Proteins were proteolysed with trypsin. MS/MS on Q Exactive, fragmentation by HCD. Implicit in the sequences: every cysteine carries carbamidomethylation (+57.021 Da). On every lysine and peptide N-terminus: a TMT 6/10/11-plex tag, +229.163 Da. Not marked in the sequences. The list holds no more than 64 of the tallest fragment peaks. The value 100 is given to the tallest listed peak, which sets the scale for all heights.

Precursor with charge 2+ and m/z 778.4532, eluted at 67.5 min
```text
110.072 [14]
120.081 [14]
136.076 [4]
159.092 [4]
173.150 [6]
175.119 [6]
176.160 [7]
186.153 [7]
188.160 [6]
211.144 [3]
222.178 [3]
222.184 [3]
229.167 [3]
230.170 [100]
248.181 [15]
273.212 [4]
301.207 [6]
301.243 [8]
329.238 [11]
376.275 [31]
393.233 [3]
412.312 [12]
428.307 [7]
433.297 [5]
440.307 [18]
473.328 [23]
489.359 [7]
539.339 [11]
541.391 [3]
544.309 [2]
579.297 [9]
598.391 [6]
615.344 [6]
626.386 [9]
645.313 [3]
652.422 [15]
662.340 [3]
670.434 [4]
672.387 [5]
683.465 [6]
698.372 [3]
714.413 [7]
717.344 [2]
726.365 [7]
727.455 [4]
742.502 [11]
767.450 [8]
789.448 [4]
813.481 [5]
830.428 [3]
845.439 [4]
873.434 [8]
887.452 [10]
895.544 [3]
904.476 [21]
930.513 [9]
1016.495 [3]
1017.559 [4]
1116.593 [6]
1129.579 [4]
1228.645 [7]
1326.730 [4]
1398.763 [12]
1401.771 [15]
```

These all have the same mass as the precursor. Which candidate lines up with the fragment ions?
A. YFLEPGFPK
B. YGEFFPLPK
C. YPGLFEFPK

B, YGEFFPLPK. Totals of matched b and y ions: 3 for A, 7 for B and 3 for C.

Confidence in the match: 90%
Fragment ions: 120.081 = imm(F), 136.076 = imm(Y), 230.170 = tag ion, 376.275 = y1, 393.233 = b1, 473.328 = y2, 579.297 = b3, 683.465 = y4, 698.372 = a4, 726.365 = b4, 845.439 = a5, 873.434 = b5
Likely interfering peptide: PLWYDIYK/2 at m/z 778.45, with 440.307 = b2, 539.339 = y2, 626.386 = b3, 652.422 = y3, 767.450 = y4, 789.448 = b4, 904.476 = b5, 930.513 = y5, 1017.559 = b6, 1116.593 = y6